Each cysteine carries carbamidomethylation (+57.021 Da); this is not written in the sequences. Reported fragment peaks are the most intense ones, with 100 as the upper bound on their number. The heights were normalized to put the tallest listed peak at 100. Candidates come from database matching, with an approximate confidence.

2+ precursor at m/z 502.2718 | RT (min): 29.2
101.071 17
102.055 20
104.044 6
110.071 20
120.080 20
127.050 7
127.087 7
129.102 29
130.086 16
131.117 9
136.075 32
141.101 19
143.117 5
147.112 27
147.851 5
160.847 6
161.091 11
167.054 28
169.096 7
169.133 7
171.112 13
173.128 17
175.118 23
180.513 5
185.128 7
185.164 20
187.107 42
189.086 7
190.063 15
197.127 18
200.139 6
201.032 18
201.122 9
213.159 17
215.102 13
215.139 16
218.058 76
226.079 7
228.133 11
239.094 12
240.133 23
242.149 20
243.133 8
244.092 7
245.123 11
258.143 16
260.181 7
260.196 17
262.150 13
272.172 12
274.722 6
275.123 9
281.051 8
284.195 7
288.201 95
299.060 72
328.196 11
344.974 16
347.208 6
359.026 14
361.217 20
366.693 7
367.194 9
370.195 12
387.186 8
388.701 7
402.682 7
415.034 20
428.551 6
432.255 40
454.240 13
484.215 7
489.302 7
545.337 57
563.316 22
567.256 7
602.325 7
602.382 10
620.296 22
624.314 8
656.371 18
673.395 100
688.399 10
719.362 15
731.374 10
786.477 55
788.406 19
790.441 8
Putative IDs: {"GCIQLAVSR": 0.99}
Elemental formula: C41H74N14O13S
Monoisotopic mass: 1002.5280 Da
Intensity explained: 32%
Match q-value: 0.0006
Precursor neutral mass: 1002.529 Da
Labelled peaks: 101.071 is immonium Q, 175.118 is y1, 190.063 is a2, 218.058 is b2, 240.133 is int. AVS-18, 245.123 is y2-17, 258.143 is int. AVS, 262.150 is y2, 284.195 is int. LAV, 328.196 is y6-18^2, 361.217 is y3, 432.255 is y4, 545.337 is y5, 656.371 is y6-17, 673.395 is y6, 786.477 is y7

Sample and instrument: The sample under study is from Actinia fragacea. Experimental condition: extract: SDT buffer protein extract, trypsin digest. The peptides come from proteins digested with trypsin. Mass spectrometer used: Q Exactive HF.